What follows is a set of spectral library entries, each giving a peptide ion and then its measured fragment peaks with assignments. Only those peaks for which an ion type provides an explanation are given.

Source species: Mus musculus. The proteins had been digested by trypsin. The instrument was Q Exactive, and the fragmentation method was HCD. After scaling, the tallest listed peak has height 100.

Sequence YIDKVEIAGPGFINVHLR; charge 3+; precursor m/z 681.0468
110.0717 (21%) <imm(H)>
120.0811 (100%) <imm(F)>
127.0869 (10%) <int(GP-CO)>
129.0660 (10%) <int(AG)>
136.0757 (61%) <imm(Y)>
155.0815 (25%) <int(GP)>
175.1192 (37%) <y1>
212.1032 (16%) <int(GPG)>
213.1353 (6%) <y3++>
226.1190 (9%) <int(AGP)>
229.1181 (10%) <int(ID)>
233.1646 (17%) <int(FI-CO)>
244.1291 (20%) <int(DK)>
249.1597 (59%) <a2>
261.1577 (8%) <int(FI)>
277.1555 (20%) <b2>
288.2033 (25%) <y2>
302.1508 (14%) <int(PGF)>
319.6912 (11%) <y5++>
376.2321 (9%) <y6++>
392.1824 (9%) <b3>
425.2631 (42%) <y3>
449.7668 (9%) <y7++>
524.3296 (22%) <y4>
526.8043 (49%) <y9++>
555.3127 (26%) <y10++>
619.3440 (11%) <b5>
638.3719 (86%) <y5>
748.3891 (24%) <b6>
751.4599 (61%) <y6>
861.4692 (14%) <b7>
898.5249 (25%) <y7>
932.5003 (13%) <b8>
955.5441 (45%) <y8>
989.5320 (17%) <b9>
1052.6030 (29%) <y9>
1109.6255 (32%) <y10>
1143.6001 (8%) <b11>
1180.6660 (13%) <y11>
1290.6566 (8%) <b12>
ID confidence: very strong, 99%

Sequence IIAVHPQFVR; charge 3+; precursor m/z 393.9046
110.0716 (63%) <imm(H)>
120.0810 (9%) <imm(F)>
143.1180 (11%) <int(AV-CO)>
157.1336 (6%) <int(IA-CO)>
158.0925 (3%) <y1-NH3>
171.1133 (6%) <int(AV)>
175.1189 (14%) <y1>
185.1284 (9%) <int(IA)>
199.1805 (36%) <a2>
209.1394 (3%) <int(VH-CO)>
226.1191 (4%) <int(PQ)>
227.1756 (7%) <b2>
237.1348 (7%) <int(VH)>
308.1714 (21%) <int(AVH)>
323.6872 (13%) <y5++>
373.1864 (3%) <int(PQF)>
392.2167 (31%) <y6++>
421.2571 (7%) <y3>
477.2686 (19%) <y8++>
503.2939 (15%) <b9++>
533.8092 (10%) <y9++>
549.3158 (8%) <y4>
646.3666 (100%) <y5>
783.4248 (12%) <y6>
882.4911 (3%) <y7>
ID confidence: very strong, 99%